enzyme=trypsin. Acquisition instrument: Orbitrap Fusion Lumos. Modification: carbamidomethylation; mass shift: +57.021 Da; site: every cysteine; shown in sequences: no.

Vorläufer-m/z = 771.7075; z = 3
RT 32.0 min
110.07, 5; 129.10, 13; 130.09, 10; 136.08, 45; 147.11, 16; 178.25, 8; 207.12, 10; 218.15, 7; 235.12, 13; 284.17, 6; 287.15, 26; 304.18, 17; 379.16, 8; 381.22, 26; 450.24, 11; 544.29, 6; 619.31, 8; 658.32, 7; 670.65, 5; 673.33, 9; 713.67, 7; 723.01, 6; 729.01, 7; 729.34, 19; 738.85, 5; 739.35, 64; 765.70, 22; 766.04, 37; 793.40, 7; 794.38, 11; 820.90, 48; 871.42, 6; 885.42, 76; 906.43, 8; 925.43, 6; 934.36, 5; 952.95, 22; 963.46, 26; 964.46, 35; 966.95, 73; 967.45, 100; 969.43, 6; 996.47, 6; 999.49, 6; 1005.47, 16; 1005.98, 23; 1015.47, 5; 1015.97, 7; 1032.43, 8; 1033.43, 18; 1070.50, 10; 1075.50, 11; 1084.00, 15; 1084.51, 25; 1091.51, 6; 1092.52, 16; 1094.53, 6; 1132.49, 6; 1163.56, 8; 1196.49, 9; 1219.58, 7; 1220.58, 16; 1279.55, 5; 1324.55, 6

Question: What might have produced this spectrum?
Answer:
1) FRPTYEMYARPIDEYPHK, confident

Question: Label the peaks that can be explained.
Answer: 147.11 [y1]; 284.17 [y2]; 381.22 [y3]; 544.29 [y4]; 673.33 [y5]; 906.43 [y14(2+)]; 1005.47 [y16(2+)]; 670.65 [y16(3+)]; 304.18 [b2]; 794.38 [b6]; 658.32 [b10(2+)]; 820.90 [b13(2+)]; 885.42 [b14(2+)]; 966.95 [b15(2+)]; 1015.47 [b16(2+)]; 1084.00 [b17(2+)]; 129.10 [y1-H2O]; 130.09 [y1-NH3]; 996.47 [y16-H2O(2+)]; 287.15 [b2-NH3]; 1075.50 [b17-NH3(2+)]; 765.70 [prec-H2O(3+)]; 766.04 [prec-NH3(3+)]; 207.12 [int. PH-CO]; 235.12 [int. PH]; 110.07 [imm H]; 136.08 [imm Y]; 967.45 [b15(2+) iso1]; 1005.98 [y16(2+) iso1]; 1015.97 [b16(2+) iso1]; 1084.51 [b17(2+) iso1]
Another precursor seems to contribute: ASYGAQGNDNIGAFR, 2+, precursor 770.86. Ions: 379.16 [b4]; 450.24 [y4]; 963.46 [y9]; 1091.51 [y10]; 1219.58 [y12]